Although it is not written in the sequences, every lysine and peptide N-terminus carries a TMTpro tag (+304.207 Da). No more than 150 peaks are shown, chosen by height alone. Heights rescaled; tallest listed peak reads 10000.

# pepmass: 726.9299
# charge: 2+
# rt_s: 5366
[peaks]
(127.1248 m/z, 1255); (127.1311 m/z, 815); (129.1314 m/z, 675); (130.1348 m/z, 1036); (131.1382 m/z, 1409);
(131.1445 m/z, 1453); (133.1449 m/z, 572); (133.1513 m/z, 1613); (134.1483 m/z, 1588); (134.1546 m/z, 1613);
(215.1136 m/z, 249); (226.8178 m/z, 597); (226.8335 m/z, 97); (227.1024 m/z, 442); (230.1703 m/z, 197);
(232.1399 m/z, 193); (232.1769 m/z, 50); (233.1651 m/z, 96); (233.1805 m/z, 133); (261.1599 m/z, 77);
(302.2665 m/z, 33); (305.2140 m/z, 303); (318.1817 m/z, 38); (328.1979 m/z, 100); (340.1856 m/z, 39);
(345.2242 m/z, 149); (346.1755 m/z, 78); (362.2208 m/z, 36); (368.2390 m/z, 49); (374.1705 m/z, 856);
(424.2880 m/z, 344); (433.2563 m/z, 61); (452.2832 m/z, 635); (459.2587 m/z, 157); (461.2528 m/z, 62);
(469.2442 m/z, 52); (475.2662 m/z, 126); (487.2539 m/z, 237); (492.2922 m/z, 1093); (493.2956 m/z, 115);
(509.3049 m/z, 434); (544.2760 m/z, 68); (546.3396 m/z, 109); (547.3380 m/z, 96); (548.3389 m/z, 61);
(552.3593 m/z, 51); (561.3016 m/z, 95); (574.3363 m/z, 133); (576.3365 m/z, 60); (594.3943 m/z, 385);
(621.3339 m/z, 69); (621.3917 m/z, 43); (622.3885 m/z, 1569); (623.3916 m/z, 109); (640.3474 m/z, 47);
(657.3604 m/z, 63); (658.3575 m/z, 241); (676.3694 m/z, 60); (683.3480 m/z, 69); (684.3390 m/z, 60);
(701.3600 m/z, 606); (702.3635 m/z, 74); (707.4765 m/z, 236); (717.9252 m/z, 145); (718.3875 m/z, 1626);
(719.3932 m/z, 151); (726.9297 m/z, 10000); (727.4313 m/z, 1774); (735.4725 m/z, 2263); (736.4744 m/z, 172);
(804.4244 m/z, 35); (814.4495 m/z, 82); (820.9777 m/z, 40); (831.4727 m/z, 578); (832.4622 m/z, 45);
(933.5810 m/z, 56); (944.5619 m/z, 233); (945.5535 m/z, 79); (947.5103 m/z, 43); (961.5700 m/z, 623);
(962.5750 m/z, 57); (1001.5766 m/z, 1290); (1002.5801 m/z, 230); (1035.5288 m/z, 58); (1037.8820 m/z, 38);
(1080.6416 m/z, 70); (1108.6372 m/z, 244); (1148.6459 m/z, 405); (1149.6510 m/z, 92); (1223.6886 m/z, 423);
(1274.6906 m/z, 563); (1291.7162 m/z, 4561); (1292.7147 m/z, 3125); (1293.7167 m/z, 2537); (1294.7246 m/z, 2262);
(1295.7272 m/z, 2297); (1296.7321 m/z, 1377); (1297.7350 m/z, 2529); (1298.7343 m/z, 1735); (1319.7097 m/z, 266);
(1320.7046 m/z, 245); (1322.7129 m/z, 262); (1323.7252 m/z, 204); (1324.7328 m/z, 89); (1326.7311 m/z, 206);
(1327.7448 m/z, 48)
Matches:
* FGLIPEFIGR - 99%
Modified residues: only the fixed ones; Chemical formula: C64[13C]7H110N14[15N]2O16; Monoisotopic mass: 1451.8461 Da; Precursor error: -0.6 ppm; Explained intensity: 60%; Cleavages seen: 8 of 9; From protein: ATP-dependent Clp protease ATP-binding subunit ClpX (clpX, Q6MH12); Taxon: Bdellovibrio bacteriovorus
Fragment ions: 232.1399: y2 | 345.2242: y3 | 492.2922: y4 | 621.3339: y5 | 718.3875: y6 | 831.4727: y7 | 944.5619: y8 | 1001.5766: y9 | 452.2832: b1 | 509.3049: b2 | 622.3885: b3 | 735.4725: b4 | 961.5700: b6 | 1108.6372: b7 | 215.1136: y2-NH3 | 328.1979: y3-NH3 | 475.2662: y4-NH3 | 701.3600: y6-NH3 | 814.4495: y7-NH3 | 424.2880: a1 | 594.3943: a3 | 707.4765: a4 | 1080.6416: a7 | 717.9252: precursor-H2O^2 | 726.9297: precursor^2 | 227.1024: internal-PE | 233.1651: internal-FI-CO | 261.1599: internal-FI | 318.1817: internal-FIG | 340.1856: internal-IPE | 374.1705: internal-PEF | 487.2539: internal-IPEF | 544.2760: internal-PEFIG | 305.2140: intact tag | 127.1248: reporter | 127.1311: reporter | 129.1314: reporter | 130.1348: reporter | 131.1382: reporter | 131.1445: reporter | 133.1449: reporter | 133.1513: reporter | 134.1483: reporter | 134.1546: reporter | 493.2956: y4 iso1 | 623.3916: b3 iso1 | 702.3635: y6-NH3 iso1 | 719.3932: y6 iso1 | 727.4313: precursor^2 iso1 | 736.4744: b4 iso1 | 962.5750: b6 iso1 | 1002.5801: y9 iso1

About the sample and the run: The sample originates from Bdellovibrio bacteriovorus HD100. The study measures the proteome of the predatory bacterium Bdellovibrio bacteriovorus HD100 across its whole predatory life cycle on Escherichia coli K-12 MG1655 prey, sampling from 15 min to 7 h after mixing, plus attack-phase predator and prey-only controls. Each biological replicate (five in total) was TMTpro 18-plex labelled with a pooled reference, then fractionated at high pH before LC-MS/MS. Experimental condition: strain: HD100 and K-12 MG1655; material: cell pellet; genotype: wild type; medium: Ca/HEPES buffer. Proteins were proteolysed with trypsin. Mass spectrometer used: Orbitrap Fusion Lumos.